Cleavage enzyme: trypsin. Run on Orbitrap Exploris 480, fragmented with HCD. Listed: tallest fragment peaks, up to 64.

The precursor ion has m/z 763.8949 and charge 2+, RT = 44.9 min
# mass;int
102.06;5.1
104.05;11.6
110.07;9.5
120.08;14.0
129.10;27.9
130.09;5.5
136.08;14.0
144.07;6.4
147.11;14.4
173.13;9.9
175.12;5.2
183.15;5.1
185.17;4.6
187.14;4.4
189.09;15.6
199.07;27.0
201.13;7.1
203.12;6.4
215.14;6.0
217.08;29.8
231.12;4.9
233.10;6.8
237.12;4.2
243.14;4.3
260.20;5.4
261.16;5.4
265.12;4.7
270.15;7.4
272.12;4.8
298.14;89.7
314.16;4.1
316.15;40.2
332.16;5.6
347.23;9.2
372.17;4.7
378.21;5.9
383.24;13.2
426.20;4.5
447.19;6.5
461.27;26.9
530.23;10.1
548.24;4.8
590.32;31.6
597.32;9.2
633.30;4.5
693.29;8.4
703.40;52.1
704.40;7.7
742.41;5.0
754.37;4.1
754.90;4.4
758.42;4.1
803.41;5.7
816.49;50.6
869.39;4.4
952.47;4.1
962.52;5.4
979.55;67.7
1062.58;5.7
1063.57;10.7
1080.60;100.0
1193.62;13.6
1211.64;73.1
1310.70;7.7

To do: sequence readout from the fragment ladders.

A precursor at m/z 763.8949 with charge 2+ means a neutral mass of 1525.775 Da.

y series, C-terminal end first, starting from the mass of water plus a proton (19.018):
y1 147.11: +128.09 = K
y2 260.20: +113.09 = L/I
y3 347.23: +87.03 = S
y4 461.27: +114.04 = N
y5 590.32: +129.05 = E
y6 703.40: +113.08 = L/I
y7 816.49: +113.09 = L/I
y8 979.55: +163.06 = Y
y9 1080.60: +101.05 = T
y10 1211.64: +131.04 = M
y11 1310.70: +99.06 = V
Difference between MH+ and the last y ion: 216.08 = a gap (could be C + L/I, or D + T, or E + S, in either order)

b-ion ladder, read starting at the N-terminus, from a single proton (1.007):
b2 217.08: +216.07 = a gap (could be D + T, or E + S, in either order)
b3 316.15: +99.07 = V
b4 447.19: +131.04 = M
b5 548.24: +101.05 = T

Putting the steps together: {216.07}VMTYLLENSLK. This is not a full sequence. L = Leu or Ile.

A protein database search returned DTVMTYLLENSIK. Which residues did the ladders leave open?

- DT: calculated 216.075, observed 216.07
Peptide mass: 1525.770 Da (calculated).

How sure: 0.99
What each peak is: 1080.60 -> y9 | 298.14 -> b3-H2O | 1211.64 -> y10 | 979.55 -> y8 | 703.40 -> y6 | 816.49 -> y7 | 316.15 -> b3 | 590.32 -> y5 | 217.08 -> b2 | 129.10 -> y1-H2O | 199.07 -> b2-H2O | 461.27 -> y4 | 189.09 -> a2 | 147.11 -> y1 | 136.08 -> imm. Y | 1193.62 -> y10-H2O | 104.05 -> imm. M | 1063.57 -> y9-NH3 | 530.23 -> b5-H2O | 173.13 -> internal TV-CO | 347.23 -> y3 | 597.32 -> y10-H2O++ | 693.29 -> b6-H2O | 1310.70 -> y11 | 201.13 -> internal TV | 233.10 -> internal MT | 447.19 -> b4 | 203.12 -> internal VM-CO | 215.14 -> internal LE-CO | 378.21 -> internal TYL | 1062.58 -> y9-H2O | 332.16 -> internal TVM | 130.09 -> y1-NH3 | 962.52 -> y8-NH3 | 260.20 -> y2 | 102.06 -> imm. E | 231.12 -> internal VM | 548.24 -> b5 | 265.12 -> internal TY | 754.90 -> prec-H2O++ | 243.14 -> internal LE | 237.12 -> internal TY-CO